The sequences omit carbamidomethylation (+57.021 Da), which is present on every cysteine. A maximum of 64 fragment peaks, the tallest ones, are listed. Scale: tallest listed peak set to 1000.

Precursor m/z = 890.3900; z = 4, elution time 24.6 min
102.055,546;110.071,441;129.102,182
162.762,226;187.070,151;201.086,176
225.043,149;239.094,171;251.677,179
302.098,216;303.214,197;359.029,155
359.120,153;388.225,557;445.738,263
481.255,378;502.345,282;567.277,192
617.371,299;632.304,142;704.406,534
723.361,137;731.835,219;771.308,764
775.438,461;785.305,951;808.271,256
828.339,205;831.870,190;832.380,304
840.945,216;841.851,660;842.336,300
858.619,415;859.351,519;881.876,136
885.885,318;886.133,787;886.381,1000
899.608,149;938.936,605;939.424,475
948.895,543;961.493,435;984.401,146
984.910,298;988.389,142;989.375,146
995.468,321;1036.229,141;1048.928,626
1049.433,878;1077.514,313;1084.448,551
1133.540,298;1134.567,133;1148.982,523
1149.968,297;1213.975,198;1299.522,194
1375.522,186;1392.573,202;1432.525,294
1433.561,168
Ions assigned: 303.214 y2+ +RK, 502.345 y4+ +AK, 251.677 y4++, 617.371 y5+ +D, 704.406 y6+ +S, 775.438 y7+ +A, 388.225 y7++, 445.738 y8++ +D, 961.493 y9+ +A, 481.255 y9++, 1133.540 y11+ +GD, 567.277 y11++, 731.835 y14++ +AEE, 831.870 y16++ +AE, 938.936 y18++ +VD, 995.468 y19++ +I, 859.351 b8+, 988.389 b9+ +E, 1375.522 b12+ +EEE, 1432.525 b13+ +G, 785.305 b14++ +H, 841.851 b15++ +I, 948.895 b17++ +VD, 984.401 b18++ +A, 1048.928 b19++ +E, 1084.448 b20++ +A, 1148.982 b21++ +E, 828.339 b23+++ +EG, 1299.522 b24++ +D, 1392.573 b26++ +AD, 129.102 y1-H2O+, 842.336 b8-NH3+, 885.885 precursor-H2O++++, 886.133 precursor-NH3++++, 187.070 internal GE, 201.086 internal AE, 302.098 internal EGD, 359.120 internal GDAD, 102.055 immonium E, 110.071 immonium H, 886.381 precursor-NH3++++ 13C, 984.910 b18++ 13C, 1049.433 b19++ 13C
Sequence: SRGEQEGDEEEEGHIVDAEAEEGDADASDAKRK - 99%
Molecular formula: C140H220N44O65 | Mass error: +1.3 ppm | Matched intensity: 77% | Bonds covered: 20 of 32 | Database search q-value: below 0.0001 | Species: Homo sapiens | Neutral mass: 3557.531 Da | Order taken from the database: S1-D8, V16-D17, A30-K31, R32-K33

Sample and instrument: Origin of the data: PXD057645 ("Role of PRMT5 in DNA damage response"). Sampled organism(s): Homo sapiens. The sample: treatment: untreated. Enzyme: trypsin. Mass spectrometer: Orbitrap Exploris 240. Fragmentation method: HCD.